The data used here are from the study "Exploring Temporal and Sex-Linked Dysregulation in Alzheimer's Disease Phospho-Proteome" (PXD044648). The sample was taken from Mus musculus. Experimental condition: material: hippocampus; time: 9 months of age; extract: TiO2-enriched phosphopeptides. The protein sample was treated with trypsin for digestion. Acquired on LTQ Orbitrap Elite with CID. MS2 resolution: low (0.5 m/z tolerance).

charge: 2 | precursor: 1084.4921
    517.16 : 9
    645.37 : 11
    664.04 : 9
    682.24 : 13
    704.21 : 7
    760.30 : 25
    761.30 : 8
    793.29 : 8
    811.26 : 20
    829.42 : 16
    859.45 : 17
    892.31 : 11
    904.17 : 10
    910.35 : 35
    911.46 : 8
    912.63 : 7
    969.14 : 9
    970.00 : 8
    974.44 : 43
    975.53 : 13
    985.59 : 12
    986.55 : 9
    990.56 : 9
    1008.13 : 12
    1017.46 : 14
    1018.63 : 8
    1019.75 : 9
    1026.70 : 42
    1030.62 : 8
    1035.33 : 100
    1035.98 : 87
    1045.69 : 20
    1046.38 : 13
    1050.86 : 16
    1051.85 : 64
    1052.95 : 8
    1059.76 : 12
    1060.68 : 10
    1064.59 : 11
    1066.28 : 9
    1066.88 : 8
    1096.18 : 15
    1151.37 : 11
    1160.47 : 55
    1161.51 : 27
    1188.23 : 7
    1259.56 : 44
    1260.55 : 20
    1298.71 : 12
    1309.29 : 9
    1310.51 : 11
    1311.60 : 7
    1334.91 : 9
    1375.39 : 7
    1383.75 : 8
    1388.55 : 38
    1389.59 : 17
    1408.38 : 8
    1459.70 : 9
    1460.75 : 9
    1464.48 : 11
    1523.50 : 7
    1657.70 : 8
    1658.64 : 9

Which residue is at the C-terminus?
K, that is, lysine.

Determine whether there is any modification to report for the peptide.
Yes. Modification(s): phosphorylation on S4.

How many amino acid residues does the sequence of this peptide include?
Residue count: 19.

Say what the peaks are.
517.16 = y5, 645.37 = y6, 682.24 = b7-98, 760.30 = y7, 761.30 = y7 isotope, 811.26 = b8-98, 829.42 = y15^2+, 859.45 = y8, 910.35 = b9-98, 911.46 = b9-98 isotope, 974.44 = y9, 975.53 = y9 isotope, 1026.70 = y18^2+, 1035.33 = precursor-98^2+, 1160.47 = y10, 1161.51 = y10 isotope, 1259.56 = y11, 1260.55 = y11 isotope, 1309.29 = b11, 1310.51 = b12-98, 1311.60 = b12-98 isotope, 1388.55 = y12, 1389.59 = y12 isotope, 1408.38 = b12, 1459.70 = y13, 1460.75 = y13 isotope, 1523.50 = b13, 1657.70 = y15, 1658.64 = y15 isotope

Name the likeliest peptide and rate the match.
DDLS(+79.97)PTAEVWDVDQGLISK
Assignment confidence: 99%

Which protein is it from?
Striatin-3 (Strn3, Q9ERG2), residues 331 to 349.